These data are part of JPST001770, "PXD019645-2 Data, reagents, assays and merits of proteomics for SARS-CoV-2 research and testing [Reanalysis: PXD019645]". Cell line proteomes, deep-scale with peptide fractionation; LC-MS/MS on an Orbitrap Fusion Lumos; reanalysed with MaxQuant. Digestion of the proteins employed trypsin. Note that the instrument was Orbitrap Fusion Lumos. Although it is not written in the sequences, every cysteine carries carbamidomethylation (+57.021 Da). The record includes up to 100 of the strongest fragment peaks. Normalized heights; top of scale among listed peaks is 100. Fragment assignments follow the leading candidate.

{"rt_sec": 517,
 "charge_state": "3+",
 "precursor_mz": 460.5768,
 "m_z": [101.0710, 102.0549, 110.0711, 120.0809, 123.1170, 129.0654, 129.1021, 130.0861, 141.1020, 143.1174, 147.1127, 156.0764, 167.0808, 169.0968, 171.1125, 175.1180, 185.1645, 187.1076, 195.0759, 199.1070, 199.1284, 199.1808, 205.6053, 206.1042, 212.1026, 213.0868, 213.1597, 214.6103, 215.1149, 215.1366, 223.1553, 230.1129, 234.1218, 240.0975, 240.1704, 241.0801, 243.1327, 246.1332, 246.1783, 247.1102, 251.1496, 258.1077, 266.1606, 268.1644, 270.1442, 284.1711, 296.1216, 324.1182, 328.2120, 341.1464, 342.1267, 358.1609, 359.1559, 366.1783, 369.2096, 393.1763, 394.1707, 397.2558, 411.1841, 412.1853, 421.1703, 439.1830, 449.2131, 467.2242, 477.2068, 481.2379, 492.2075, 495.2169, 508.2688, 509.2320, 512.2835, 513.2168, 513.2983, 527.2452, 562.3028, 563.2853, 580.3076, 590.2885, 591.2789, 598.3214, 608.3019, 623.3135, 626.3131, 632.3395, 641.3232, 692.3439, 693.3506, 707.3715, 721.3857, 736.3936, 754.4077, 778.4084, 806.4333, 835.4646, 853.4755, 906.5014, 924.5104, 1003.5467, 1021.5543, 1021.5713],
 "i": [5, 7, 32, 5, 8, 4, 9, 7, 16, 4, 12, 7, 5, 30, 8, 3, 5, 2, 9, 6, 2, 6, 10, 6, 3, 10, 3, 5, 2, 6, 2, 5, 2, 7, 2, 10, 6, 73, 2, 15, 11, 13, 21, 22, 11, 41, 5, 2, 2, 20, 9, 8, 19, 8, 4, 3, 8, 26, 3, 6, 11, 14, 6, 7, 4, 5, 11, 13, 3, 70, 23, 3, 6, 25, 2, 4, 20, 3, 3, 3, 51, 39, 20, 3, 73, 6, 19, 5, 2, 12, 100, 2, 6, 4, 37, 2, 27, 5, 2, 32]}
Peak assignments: 147.1127 = y1 +K, 284.1711 = y2 +H, 397.2558 = y3 +L, 199.1284 = y3^2+, 512.2835 = y4 +D, 641.3232 = y5 +E, 754.4077 = y6 +L, 853.4755 = y7 +V, 924.5104 = y8 +A, 1021.5713 = y9 +P, 258.1077 = b2 +QE, 359.1559 = b3 +T, 527.2452 = b5 +PA, 626.3131 = b6 +V, 129.1021 = y1-18, 130.0861 = y1-17, 266.1606 = y2-18, 623.3135 = y5-18, 736.3936 = y6-18, 835.4646 = y7-18, 906.5014 = y8-18, 1003.5467 = y9-18, 240.0975 = b2-18, 241.0801 = b2-17, 341.1464 = b3-18, 342.1267 = b3-17, 439.1830 = b4-17, 509.2320 = b5-18, 608.3019 = b6-18, 721.3857 = b7-18, 101.0710 = a1, 230.1129 = a2, 598.3214 = a6, 141.1020 = int PA-28, 143.1174 = int AV-28, 169.0968 = int PA, 171.1125 = int AV, 185.1645 = int VL-28, 199.1070 = int TP, 213.1597 = int VL, 215.1366 = int LE-28, 223.1553 = int LH-28, 243.1327 = int LE, 251.1496 = int LH, 268.1644 = int PAV, 270.1442 = int TPA, 358.1609 = int LED, 366.1783 = int DLH, 369.2096 = int TPAV, 495.2169 = int EDLH, 102.0549 = E immonium, 110.0711 = H immonium
Candidate: QETPAVLEDLHK [very high]
Precursor mass error: -0.5 ppm
Cleavages seen: 10 of 11
Precursor neutral mass: 1378.709 Da
Order taken from the database: Q1-E2